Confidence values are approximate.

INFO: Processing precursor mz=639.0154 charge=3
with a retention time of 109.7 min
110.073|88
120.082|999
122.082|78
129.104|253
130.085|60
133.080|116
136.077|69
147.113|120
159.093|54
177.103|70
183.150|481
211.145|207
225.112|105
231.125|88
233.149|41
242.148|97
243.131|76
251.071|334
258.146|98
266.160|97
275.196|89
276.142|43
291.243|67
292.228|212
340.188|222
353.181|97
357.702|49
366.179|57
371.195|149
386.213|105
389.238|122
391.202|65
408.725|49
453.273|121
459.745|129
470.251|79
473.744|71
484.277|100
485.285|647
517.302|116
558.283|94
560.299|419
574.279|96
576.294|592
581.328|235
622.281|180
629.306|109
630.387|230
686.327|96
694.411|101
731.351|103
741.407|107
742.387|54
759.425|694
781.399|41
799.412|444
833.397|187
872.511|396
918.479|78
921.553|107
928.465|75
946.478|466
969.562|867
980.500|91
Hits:
1. KHSEFIGFPIELQIEK: 99%
PTMs: none | Formula: C90H139N21O25 | Error: -0.4 ppm | Bonds covered: 12 of 15 | Observed mass: 1914.024 Da | Order not fixed by the main ion series: K1-H2, E4-F5, I14-E15
Interpreted peaks:
- F immonium, 120.082
- y8, 969.562
- y6, 759.425
- y8 2+, 485.285
- internal PI-CO, 183.150
- b8, 946.478
- b7, 799.412
- y7, 872.511
- y1-H2O, 129.104
- internal PIELQ, 581.328
- y5, 630.387
- internal PIE, 340.188
- internal PI, 211.145
- internal ELQ, 371.195
- y3, 389.238
- internal PIEL, 453.273
- y1, 147.113
- y4, 517.302
- b5, 629.306
- y6-H2O, 741.407
- internal PIELQI, 694.411
- internal IELQ, 484.277
- y2-H2O, 258.146
- internal ELQ-H2O, 353.181
- b2, 266.160
- H immonium, 110.073
- a8, 918.479
- b8-H2O, 928.465
- b8 2+, 473.744
- b3 2+, 177.103
- b7-H2O 2+, 391.202
- y1-NH3, 130.085
- b6, 742.387
- b7-H2O, 781.399

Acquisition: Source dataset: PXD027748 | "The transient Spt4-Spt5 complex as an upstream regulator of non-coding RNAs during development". The analysed material came from Paramecium tetraurelia. Experimental condition: material: whole-cell extract; time: beginning of sexual cycle (meiosis); medium: WGP medium, then starved; extract: anti-FLAG immunoprecipitate. Proteolytic enzyme: trypsin. Data acquired on Q Exactive.